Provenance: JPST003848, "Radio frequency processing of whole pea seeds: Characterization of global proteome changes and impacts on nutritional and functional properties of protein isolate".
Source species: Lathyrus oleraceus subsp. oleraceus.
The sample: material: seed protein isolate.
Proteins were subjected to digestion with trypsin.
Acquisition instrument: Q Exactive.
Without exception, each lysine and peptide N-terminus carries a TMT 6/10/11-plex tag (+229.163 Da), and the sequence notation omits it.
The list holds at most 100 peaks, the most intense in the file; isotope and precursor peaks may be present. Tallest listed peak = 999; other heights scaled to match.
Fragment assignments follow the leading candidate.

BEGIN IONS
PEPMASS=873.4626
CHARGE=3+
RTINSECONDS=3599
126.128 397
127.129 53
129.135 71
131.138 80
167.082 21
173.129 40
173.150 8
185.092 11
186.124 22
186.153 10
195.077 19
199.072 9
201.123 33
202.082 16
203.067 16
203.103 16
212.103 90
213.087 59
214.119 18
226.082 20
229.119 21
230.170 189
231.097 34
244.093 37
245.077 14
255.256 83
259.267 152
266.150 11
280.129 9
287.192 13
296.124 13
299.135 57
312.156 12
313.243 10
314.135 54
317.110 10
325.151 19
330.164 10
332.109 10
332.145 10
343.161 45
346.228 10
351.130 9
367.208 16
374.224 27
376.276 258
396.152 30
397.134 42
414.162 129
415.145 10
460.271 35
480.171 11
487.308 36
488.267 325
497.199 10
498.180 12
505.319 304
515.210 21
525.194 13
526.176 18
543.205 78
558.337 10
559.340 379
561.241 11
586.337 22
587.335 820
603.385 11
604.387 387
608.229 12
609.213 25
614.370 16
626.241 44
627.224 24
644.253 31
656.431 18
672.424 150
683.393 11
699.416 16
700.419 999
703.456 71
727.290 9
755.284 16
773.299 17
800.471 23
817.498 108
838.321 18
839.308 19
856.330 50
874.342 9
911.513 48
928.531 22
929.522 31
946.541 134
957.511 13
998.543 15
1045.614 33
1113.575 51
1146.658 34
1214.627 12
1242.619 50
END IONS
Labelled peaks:
376.276  y1 +K
505.319  y2 +E
604.387  y3 +V
703.456  y4 +V
817.498  y5 +N
946.541  y6 +E
1045.614  y7 +V
1146.658  y8 +T
287.192  b1 +G
374.224  b2 +S
488.267  b3 +N
587.335  b4 +V
700.419  b5 +I
911.513  b7 +PN
998.543  b8 +S
1113.575  b9 +D
1242.619  b10 +E
487.308  y2-H2O
800.471  y5-NH3
928.531  y6-H2O
929.522  y6-NH3
683.393  b5-NH3
346.228  a2
460.271  a3
559.340  a4
672.424  a5
1214.627  a10
173.129  int. TV-CO
186.124  int. NV-CO
201.123  int. TV
202.082  int. SN
203.067  int. SD
203.103  int. ET-CO
212.103  int. PN
213.087  int. ET-H2O
214.119  int. NV
226.082  int. EN-H2O
229.119  int. VE
231.097  int. ET
244.093  int. EN
245.077  int. DE
299.135  int. PNS
312.156  int. ETV-H2O
314.135  int. TET-H2O
317.110  int. NSD
325.151  int. VEN-H2O
330.164  int. ETV
332.109  int. SDE
332.145  int. TET
343.161  int. VEN
414.162  int. PNSD
543.205  int. PNSDE
644.253  int. PNSDET
230.170  intact tag
126.128  reporter
127.129  reporter
129.135  reporter
131.138  reporter
Peptide matches:
1) GSNVIPNSDETETVENVVEK | 0.90
Modifications: only the fixed ones
Formula: C105[13C]8H186N26[15N]2O42
Monoisotopic mass: 2617.3489 Da
Cleavages seen: 17 of 19
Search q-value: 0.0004
Measured neutral mass: 2617.366 Da
Residues the ladder does not order: P6-N7, T11-E12